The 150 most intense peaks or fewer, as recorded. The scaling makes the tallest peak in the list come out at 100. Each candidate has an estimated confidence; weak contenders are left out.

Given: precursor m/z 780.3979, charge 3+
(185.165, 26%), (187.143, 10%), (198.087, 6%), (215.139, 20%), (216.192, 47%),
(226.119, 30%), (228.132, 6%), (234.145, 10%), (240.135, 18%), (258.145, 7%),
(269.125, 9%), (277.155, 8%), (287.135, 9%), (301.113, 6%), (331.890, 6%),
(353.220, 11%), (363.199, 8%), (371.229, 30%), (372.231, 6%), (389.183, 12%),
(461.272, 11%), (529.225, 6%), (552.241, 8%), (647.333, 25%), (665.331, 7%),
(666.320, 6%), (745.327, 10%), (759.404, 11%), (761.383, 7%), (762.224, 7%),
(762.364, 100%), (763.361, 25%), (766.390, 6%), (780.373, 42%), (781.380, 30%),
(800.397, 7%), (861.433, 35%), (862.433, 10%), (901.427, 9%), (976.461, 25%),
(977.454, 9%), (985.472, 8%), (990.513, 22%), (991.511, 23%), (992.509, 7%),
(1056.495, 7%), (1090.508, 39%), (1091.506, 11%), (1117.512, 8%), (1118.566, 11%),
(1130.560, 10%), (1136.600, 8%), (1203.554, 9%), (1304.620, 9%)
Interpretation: EKLPQYYLTLNDVN[+0.9840]GENISK (0.99)
Modified residues: deamidation on N14
Molecular formula: C104H163N25O36
Calculated mass: 2338.1693 Da
Precursor error: +1.1 ppm
Intensity explained: 54%
Bond coverage: 11 of 19
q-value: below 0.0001
Protein: Dextranase (dexA, Q54443)
Fragment assignments: 234.15: y2, 461.27: y4, 647.33: y6, 762.36: y7, 861.43: y8, 976.46: y9, 1090.51: y10, 258.15: b2, 371.23: b3, 759.40: b6, 1136.60: b9, 240.14: b2-H2O, 353.22: b3-H2O, 187.14: internal-LT-CO, 215.14: internal-LT, 226.12: internal-PQ, 228.13: internal-LN, 277.16: internal-YL, 301.11: internal-GEN, 389.18: internal-PQY, 665.33: internal-PQYYL, 372.23: b3 isotope, 862.43: y8 isotope, 1091.51: y10 isotope

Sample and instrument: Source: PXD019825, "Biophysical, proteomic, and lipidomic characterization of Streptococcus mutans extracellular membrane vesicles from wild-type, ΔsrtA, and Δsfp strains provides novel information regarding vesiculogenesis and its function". Source organism: Streptococcus mutans serotype C. Sample conditions: material: cytoplasmic membrane; medium: Terleckyj defined medium; genotype: srtA deletion. Digestion protease: trypsin. These spectra were measured on Q Exactive HF.